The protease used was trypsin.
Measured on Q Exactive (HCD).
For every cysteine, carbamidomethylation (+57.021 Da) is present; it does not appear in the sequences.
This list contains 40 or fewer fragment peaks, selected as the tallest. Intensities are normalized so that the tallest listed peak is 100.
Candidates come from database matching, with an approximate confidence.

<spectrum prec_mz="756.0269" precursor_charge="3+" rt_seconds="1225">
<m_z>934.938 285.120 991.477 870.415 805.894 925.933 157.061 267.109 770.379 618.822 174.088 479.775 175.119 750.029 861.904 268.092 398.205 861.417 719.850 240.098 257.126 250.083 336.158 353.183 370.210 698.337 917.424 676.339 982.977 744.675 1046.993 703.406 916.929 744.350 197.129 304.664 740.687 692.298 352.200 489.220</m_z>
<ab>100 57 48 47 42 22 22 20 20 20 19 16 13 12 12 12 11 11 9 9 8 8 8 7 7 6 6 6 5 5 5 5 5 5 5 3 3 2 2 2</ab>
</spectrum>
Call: (fo)-QQIEEATSDYDREKLQER
Assignment confidence: highly likely, 90%
Alternative assignments: n/a
Chemical formula: C93H148N28O38
Monoisotopic mass: 2265.0509 Da
Mass error: +3.5 ppm
Matched intensity: 84%
Precursor neutral mass: 2265.059 Da
Order not fixed by the main ion series: Y10-D11, R12-E17
Labelled peaks: 175.12 y1 +R, 479.78 y7++, 618.82 y9++ +YD, 676.34 y10++ +D, 719.85 y11++ +S, 770.38 y12++ +T, 805.89 y13++ +A, 870.42 y14++ +E, 934.94 y15++ +E, 991.48 y16++ +I, 157.06 b1 +(fo)-Q, 285.12 b2 +Q, 398.21 b3 +I, 861.42 y14-H2O++, 861.90 y14-NH3++, 925.93 y15-H2O++, 982.98 y16-NH3++, 1046.99 y17-NH3++, 267.11 b2-H2O, 268.09 b2-NH3, 257.13 a2, 370.21 a3, 750.03 precursor-H2O+++